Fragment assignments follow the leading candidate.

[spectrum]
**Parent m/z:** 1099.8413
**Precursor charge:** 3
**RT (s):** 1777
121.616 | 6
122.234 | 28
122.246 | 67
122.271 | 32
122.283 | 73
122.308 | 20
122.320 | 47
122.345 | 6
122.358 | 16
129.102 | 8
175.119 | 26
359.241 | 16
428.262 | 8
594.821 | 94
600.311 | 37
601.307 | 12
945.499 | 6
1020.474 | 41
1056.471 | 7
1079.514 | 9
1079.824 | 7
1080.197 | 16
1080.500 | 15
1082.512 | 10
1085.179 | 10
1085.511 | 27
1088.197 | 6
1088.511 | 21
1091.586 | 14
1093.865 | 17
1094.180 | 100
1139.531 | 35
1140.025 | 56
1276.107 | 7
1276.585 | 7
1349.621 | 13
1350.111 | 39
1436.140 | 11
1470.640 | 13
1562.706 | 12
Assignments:
y_1	175.12
y_3	359.24
y_9	945.50
y_11^2	594.82
y_21^2	1139.53
y_25^2	1349.62
b_4	428.26
b_6	600.31
b_10	1020.47
y_21^2 isotope	1140.03
Hits:
1) GTIRGDFGTDSMMNICHASDSRESAAVELAR (prob. 0.60)
Neutral mass: 3296.502 Da

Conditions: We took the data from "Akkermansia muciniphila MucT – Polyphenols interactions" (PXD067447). Sample source (organism): Akkermansia muciniphila ATCC BAA-835. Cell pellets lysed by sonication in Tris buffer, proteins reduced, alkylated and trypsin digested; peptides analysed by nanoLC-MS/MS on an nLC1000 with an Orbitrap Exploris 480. The sample: strain: MucT (ATCC BAA-835); material: cells; medium: basal medium; treatment: vehicle control; time: 21 h. Protease: trypsin. Instrument and fragmentation method: Orbitrap Exploris 480, HCD.